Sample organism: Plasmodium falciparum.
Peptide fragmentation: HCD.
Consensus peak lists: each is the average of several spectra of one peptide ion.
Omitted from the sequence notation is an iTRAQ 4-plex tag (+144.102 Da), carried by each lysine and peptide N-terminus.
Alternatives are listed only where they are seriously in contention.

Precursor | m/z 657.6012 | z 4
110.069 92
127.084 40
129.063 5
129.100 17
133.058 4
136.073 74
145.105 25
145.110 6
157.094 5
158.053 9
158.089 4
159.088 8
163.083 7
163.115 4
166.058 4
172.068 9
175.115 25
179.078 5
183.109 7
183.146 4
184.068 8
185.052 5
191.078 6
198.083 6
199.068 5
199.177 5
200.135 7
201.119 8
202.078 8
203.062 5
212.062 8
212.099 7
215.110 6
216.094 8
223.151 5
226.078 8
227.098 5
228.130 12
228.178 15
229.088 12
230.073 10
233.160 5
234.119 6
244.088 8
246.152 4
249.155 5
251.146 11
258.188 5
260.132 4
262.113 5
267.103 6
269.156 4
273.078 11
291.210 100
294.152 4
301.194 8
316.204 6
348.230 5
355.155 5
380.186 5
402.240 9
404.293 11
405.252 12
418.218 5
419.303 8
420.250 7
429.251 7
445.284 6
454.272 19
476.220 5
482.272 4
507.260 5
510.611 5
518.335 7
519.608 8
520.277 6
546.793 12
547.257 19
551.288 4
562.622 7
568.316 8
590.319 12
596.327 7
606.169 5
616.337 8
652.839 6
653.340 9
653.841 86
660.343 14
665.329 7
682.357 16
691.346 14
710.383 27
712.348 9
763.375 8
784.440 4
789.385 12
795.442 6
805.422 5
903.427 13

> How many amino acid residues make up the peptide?
18 residues long.

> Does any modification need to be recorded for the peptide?
No, none to report.

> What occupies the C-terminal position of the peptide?
Lysine, K.

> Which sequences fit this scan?
GLNFDKEVDLHEFINNYK [near certain]

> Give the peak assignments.
291.210: y1
110.069: Imm-H
653.841: b9++
136.073: Imm-Y
710.383: b10++
454.272: y2
682.357: y4
691.346: b5
228.130: internal LN
546.793: b7++
229.088: internal NN
251.146: internal LH
653.340: p-NH3++++
402.240: internal KE
568.316: y3
616.337: internal DKEV
519.608: b11+++
562.622: b12+++
200.135: internal LN-CO
665.329: y4-NH3
596.327: b8++
429.251: b3
795.442: y5
267.103: internal HE
234.119: internal NF-CO
145.110: intact tag
652.839: y9-NH3++
223.151: internal LH-CO
262.113: internal NF
380.186: internal LHE
551.288: y3-NH3
482.272: b6++

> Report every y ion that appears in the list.
y1, y2, y3, y4 and y5.

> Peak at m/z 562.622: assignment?
At m/z 562.622: b12+++, corresponding to the first 12 residues (GLNFDKEVDLHE), charge 3+.

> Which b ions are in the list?
b3, b5, b6, b7, b8, b9, b10, b11 and b12.